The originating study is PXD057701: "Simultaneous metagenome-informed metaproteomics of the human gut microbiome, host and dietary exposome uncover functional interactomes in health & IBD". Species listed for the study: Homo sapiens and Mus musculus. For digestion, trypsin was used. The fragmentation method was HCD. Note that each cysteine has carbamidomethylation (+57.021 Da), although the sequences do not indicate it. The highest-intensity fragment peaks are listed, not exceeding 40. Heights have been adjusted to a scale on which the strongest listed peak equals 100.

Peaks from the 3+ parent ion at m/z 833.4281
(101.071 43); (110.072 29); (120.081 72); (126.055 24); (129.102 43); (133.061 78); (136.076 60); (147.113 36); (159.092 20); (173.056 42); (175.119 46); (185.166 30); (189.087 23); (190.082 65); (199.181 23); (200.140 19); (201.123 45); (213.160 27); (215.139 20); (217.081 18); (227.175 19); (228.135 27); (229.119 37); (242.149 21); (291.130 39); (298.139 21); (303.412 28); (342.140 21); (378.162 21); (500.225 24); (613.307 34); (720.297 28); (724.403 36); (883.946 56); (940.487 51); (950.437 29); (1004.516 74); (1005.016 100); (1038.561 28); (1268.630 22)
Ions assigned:
133.06: y1 +N
190.08: y2 +G
291.13: y3 +T
378.16: y4 +S
500.23: b4
613.31: b5 +L
883.95: b15^2+
940.49: b16^2+ +L
1004.52: b17^2+ +Q
173.06: y2-17
101.07: imm(Q)
110.07: imm(H)
120.08: imm(F)
1005.02: b17^2+ isotope
ID: SFQHLLQTLNRPDSELQLSTGN 90%
Mods: none
Chemical formula: C107H172N32O37
Theoretical neutral mass: 2497.2561 Da
Precursor mass error: +2.5 ppm
Share of listed intensity explained: 49%
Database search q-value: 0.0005
Measured neutral mass: 2497.262 Da